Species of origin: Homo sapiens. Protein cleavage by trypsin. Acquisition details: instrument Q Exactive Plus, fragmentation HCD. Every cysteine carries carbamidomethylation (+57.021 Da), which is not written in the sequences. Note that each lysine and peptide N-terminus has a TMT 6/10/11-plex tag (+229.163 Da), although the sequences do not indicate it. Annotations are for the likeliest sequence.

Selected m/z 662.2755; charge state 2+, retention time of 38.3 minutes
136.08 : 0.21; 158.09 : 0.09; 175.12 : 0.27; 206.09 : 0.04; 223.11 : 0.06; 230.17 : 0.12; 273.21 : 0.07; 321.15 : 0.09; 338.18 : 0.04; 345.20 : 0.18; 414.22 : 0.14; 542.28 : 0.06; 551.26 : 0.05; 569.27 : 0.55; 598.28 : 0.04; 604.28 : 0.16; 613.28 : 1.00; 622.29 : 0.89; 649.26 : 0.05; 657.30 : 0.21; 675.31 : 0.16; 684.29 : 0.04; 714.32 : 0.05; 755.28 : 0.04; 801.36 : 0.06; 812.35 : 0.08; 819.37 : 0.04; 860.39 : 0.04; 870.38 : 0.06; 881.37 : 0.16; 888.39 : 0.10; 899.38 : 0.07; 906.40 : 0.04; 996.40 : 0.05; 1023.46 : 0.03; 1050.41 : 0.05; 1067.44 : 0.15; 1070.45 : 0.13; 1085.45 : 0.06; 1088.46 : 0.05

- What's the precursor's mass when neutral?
  It is 1322.536 Da, since (m/z − 1.00728) × 2 gives that value.

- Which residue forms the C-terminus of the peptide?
  R (arginine).

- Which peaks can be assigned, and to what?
  y1+ +R at 175.12, y2+ +Y at 338.18, y5+ +GSS at 569.27, y6+ +D at 684.29, y7+ +Q at 812.35, b1+ +D at 345.20, b4+ +S[+79.9663]QD at 755.28, y1-NH3+ at 158.09, y2-NH3+ at 321.15, y5-H2O+ at 551.26, y8-H3PO4+ at 881.37, b2-H3PO4+ at 414.22, b3-H3PO4+ at 542.28, b4-H3PO4+ at 657.30, b5-H3PO4+ at 714.32, b6-H3PO4+ at 801.36, b7-H3PO4+ at 888.39, precursor-H3PO4++ at 613.28, Y immonium at 136.08, whole tag at 230.17

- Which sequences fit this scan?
  DS[+79.9663]QDGSSYR 99%

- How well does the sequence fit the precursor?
  The calculated value is m/z 662.2744, and the resulting error is +1.6 ppm.

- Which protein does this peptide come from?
  LIM and SH3 domain protein 1 (LASP1, Q14847), residues 145 to 153.

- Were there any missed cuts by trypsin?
  None present.